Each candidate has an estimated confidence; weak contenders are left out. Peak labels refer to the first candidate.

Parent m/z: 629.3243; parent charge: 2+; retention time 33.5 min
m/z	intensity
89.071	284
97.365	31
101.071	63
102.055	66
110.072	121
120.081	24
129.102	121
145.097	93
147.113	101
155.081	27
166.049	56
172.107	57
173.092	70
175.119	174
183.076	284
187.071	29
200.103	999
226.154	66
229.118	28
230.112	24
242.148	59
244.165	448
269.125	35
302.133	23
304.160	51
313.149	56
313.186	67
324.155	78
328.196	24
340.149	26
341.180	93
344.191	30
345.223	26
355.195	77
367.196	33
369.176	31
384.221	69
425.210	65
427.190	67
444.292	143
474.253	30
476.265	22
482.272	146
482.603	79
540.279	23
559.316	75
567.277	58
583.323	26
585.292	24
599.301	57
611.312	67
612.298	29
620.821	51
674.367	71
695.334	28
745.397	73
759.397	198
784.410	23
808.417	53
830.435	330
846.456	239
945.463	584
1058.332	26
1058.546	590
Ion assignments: 175.12: y1, 345.22: y3, 444.29: y4, 559.32: y5, 759.40: y7, 830.44: y8, 945.46: y9, 1058.55: y10, 200.10: b2, 313.19: b3, 328.20: y3-17, 585.29: y11-17(2+), 183.08: b2-17, 172.11: a2, 187.07: int. DA, 229.12: int. ID, 242.15: int. QI, 101.07: immonium Q, 102.06: immonium E
Candidates, best first:
  AQIDAEADVAVR (high)
Modified residues: none
Molecular formula: C52H88N16O20
Calculated mass: 1256.6361 Da
Mass error: -1.6 ppm
Explained intensity: 54%
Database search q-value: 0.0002
Organism: Paracoccus denitrificans
Stretches of unproven order: A1-Q2, E6-A7, A10-V11

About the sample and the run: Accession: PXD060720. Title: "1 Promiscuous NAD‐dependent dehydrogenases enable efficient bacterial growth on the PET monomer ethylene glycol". organism=Paracoccus denitrificans SD1. Sample conditions: material: cells. Digest: trypsin. Instrument: Orbitrap Exploris 480 (fragmentation by HCD).